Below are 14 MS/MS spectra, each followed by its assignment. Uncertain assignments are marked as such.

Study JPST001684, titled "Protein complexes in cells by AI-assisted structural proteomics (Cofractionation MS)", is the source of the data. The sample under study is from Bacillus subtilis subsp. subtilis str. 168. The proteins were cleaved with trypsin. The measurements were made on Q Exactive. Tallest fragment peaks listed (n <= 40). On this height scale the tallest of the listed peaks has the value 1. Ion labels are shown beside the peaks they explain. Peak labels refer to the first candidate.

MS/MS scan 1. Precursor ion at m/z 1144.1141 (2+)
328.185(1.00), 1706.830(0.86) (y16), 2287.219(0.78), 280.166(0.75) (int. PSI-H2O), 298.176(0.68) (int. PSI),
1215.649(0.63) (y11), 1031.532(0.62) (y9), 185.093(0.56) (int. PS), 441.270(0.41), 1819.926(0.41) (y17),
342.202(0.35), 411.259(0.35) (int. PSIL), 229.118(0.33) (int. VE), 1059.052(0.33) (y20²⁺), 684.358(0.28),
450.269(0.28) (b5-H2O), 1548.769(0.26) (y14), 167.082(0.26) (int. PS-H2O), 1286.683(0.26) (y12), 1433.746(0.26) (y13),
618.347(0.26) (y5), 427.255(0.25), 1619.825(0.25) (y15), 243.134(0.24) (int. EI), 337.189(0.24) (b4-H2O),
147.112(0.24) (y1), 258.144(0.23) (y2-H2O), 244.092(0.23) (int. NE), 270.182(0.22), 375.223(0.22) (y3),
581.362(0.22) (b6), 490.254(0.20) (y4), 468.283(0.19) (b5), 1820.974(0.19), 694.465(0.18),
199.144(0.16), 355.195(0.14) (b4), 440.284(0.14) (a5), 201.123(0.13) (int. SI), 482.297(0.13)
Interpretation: VAPSILSADFAALGNEIKDVEK
Confidence: very high
Molecular formula: C102H167N25O34; Explained intensity: 71%; Source protein: Ribulose-phosphate 3-epimerase (rpe, O34557); Precursor neutral mass: 2286.214 Da

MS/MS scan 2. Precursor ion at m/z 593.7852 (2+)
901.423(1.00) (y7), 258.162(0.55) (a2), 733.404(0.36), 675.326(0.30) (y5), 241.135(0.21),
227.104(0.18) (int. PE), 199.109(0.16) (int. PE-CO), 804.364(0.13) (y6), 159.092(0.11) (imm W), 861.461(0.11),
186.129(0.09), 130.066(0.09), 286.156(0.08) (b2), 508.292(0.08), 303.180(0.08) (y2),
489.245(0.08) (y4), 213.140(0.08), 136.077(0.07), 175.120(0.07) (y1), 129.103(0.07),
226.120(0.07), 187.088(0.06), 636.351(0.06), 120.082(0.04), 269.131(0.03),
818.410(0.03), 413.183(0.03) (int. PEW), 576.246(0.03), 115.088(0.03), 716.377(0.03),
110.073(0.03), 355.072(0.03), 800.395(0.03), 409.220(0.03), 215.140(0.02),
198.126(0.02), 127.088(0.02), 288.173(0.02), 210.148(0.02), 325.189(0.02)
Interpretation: WVPEWGEQR
Confidence: very high
Molecular formula: C55H75N15O15; Explained intensity: 61%; Source protein: Isoleucine--tRNA ligase (ileS, Q45477); Precursor neutral mass: 1185.556 Da

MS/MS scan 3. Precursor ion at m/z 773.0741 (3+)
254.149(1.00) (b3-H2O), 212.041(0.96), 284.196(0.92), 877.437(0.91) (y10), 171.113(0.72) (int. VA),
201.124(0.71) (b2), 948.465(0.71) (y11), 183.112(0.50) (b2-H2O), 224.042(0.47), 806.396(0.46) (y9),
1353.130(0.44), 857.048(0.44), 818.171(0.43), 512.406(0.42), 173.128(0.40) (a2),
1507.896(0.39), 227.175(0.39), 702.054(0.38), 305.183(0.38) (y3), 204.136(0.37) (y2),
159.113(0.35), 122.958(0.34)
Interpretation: VTALSVGMDPVLSVAANSSGGVTGK
Confidence: high
Molecular formula: C98H169N27O35S; Explained intensity: 51%; Source protein: L-lactate permease (lutP, P71067); Precursor neutral mass: 2316.200 Da

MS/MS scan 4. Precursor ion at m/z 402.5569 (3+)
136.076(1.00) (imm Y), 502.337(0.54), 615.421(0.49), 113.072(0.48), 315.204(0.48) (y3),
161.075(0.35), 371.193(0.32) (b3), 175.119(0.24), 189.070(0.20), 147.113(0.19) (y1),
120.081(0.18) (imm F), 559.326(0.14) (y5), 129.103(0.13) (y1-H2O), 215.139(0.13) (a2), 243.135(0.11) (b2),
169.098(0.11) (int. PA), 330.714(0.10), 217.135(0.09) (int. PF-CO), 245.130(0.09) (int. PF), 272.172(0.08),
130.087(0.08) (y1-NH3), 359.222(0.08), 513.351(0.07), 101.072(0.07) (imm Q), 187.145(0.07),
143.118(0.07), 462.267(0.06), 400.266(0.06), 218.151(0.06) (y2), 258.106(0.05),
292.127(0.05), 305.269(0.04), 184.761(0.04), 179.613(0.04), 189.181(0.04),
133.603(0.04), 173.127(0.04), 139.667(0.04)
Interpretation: IEQLYPFPAK
Confidence: very high
Molecular formula: C59H88N12O15; Explained intensity: 49%; Source protein: 2-oxoglutarate dehydrogenase E1 component (odhA, P23129); Precursor neutral mass: 1204.649 Da

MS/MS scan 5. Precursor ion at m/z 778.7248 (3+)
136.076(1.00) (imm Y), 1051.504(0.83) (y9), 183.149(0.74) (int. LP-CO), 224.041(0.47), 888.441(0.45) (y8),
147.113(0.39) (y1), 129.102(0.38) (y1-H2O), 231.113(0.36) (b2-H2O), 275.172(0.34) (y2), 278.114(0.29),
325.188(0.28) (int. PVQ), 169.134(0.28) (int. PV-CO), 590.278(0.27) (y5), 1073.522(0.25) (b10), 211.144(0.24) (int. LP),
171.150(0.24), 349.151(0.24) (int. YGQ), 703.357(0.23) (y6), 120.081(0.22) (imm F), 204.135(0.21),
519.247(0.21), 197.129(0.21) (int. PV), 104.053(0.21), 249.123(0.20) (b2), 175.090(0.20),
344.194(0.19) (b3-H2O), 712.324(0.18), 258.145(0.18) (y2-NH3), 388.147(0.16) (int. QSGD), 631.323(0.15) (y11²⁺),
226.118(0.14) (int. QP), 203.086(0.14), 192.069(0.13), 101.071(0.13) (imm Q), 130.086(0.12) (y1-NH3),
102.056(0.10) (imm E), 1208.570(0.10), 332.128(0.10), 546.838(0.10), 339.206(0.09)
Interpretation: FTLPVQSGDQPIYGQLADEQK
Confidence: high
Molecular formula: C104H160N26O35; Explained intensity: 75%; Source protein: Probable flagellar hook-length control protein (fliK, P23451); Precursor neutral mass: 2333.153 Da

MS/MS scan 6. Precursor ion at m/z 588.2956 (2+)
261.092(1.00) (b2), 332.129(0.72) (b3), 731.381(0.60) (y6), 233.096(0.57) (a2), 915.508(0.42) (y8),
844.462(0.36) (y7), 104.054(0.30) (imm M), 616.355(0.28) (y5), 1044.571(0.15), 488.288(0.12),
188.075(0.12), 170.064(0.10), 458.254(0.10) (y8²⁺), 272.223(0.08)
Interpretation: MEAIDQNARK
Confidence: very high
Molecular formula: C47H82N16O17S; Explained intensity: 88%; Source protein: Cystathionine gamma-lyase (mccB, O05394); Precursor neutral mass: 1174.577 Da

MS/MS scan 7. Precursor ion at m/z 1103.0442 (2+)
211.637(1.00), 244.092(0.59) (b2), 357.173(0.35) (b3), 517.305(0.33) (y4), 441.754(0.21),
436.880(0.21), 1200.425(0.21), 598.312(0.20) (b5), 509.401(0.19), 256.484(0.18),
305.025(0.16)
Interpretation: NELQLLDDQM(+15.99)SQSAVTLQR
Confidence: low
Precursor neutral mass: 2204.074 Da

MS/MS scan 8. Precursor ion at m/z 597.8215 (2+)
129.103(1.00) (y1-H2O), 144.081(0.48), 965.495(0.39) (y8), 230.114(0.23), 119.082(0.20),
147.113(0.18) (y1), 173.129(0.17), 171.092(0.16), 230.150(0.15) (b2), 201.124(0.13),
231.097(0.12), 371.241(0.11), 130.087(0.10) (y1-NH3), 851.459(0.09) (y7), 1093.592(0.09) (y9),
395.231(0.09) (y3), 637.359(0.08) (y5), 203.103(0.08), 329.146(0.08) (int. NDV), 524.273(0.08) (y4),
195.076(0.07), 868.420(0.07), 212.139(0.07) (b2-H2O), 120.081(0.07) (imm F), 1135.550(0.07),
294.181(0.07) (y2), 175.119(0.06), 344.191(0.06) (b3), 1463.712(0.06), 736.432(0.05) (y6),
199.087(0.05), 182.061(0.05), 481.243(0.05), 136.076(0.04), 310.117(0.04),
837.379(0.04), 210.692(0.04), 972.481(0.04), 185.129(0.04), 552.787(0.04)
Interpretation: TKNDVIETFK
Confidence: very high
Molecular formula: C53H87N13O18; Explained intensity: 52%; Source protein: Putative methyltransferase YqeM (yqeM, P54458); Precursor neutral mass: 1193.628 Da

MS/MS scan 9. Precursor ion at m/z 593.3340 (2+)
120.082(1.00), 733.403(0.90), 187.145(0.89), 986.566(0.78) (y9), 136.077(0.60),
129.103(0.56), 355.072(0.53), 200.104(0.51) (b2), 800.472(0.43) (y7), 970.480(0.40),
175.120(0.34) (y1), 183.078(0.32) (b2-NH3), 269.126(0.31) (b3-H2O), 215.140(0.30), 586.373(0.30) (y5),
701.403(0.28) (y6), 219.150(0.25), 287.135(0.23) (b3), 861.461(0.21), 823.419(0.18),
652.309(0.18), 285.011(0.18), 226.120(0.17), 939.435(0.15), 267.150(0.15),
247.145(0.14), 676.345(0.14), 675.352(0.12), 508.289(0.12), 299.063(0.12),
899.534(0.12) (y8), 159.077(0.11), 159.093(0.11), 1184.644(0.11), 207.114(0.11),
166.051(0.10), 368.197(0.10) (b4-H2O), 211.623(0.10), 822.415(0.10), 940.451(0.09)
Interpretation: AQSVVDALLNR
Confidence: very high
Molecular formula: C50H88N16O17; Explained intensity: 31%; Source protein: Uncharacterized protein YtfP (ytfP, Q795R8); Precursor neutral mass: 1184.653 Da

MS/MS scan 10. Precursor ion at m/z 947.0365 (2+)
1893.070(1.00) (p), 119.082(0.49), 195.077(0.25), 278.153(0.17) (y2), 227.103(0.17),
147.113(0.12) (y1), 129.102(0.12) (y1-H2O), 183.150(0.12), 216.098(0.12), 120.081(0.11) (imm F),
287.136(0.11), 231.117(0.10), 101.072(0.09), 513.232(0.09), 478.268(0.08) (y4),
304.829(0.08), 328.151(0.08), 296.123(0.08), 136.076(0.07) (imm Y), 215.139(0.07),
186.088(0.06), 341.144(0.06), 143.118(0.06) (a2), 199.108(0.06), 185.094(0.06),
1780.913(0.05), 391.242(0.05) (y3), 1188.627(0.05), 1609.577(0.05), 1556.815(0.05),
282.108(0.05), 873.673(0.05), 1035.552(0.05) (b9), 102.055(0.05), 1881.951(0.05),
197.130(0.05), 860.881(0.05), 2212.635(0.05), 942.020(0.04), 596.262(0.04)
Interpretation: GIIGYRDIFPAVLSLMK
Confidence: high
Molecular formula: C89H145N21O22S; Explained intensity: 40%; Source protein: (R,R)-butanediol dehydrogenase (bdhA, O34788); Precursor neutral mass: 1892.058 Da

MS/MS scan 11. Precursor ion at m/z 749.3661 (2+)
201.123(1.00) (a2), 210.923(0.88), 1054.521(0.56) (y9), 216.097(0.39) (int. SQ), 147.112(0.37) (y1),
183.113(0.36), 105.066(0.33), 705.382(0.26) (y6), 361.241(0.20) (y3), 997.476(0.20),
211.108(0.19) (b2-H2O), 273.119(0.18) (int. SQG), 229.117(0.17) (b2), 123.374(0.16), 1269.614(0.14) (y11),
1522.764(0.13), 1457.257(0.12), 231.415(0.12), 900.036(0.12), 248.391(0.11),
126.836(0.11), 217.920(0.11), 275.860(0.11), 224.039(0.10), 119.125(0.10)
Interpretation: EVSQGYEC[+71.0371]GITIK
Confidence: high
Source protein: Translation initiation factor IF-2 (infB, P17889); Precursor neutral mass: 1496.718 Da

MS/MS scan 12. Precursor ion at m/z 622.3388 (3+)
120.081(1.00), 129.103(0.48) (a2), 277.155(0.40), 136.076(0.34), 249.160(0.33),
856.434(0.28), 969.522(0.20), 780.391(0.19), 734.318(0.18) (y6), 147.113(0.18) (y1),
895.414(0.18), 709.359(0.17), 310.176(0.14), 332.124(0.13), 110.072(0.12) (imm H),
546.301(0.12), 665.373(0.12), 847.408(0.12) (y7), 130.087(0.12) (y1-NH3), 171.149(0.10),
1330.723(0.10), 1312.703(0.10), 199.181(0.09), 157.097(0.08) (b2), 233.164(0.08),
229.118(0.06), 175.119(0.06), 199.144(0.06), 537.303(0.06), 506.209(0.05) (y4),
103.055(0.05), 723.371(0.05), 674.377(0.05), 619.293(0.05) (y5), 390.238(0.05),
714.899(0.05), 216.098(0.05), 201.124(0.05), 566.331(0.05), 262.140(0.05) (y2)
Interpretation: GVILQHGSILLDLDEDK
Confidence: high
Molecular formula: C82H137N21O28; Explained intensity: 23%; Source protein: Octanoyltransferase LipM (lipM, P54511); Precursor neutral mass: 1863.995 Da

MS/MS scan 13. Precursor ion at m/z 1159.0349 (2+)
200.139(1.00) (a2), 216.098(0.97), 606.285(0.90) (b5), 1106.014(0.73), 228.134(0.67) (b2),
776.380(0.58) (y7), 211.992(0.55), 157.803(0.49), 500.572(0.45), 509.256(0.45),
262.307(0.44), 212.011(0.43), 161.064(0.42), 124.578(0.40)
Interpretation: NLTNYVSWFSEEAGLTENDK
Confidence: low
Precursor neutral mass: 2316.055 Da

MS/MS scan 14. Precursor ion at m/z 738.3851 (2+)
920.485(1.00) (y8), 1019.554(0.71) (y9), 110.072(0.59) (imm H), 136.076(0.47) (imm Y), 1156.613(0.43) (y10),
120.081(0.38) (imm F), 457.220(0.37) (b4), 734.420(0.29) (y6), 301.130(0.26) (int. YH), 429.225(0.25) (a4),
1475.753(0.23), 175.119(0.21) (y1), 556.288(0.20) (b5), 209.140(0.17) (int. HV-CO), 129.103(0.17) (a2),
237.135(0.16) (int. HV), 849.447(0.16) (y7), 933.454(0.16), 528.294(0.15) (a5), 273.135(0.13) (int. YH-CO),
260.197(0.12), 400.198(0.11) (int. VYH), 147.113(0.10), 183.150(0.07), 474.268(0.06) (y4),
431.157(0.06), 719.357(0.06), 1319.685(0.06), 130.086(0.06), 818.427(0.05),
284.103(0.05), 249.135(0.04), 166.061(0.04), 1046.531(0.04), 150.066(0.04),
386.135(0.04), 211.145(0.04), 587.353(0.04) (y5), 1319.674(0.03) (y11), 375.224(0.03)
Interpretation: GVYHVADFLAVER
Confidence: very high
Molecular formula: C68H102N18O19; Explained intensity: 83%; Source protein: Uncharacterized protein YpgR (ypgR, P54169); Precursor neutral mass: 1474.756 Da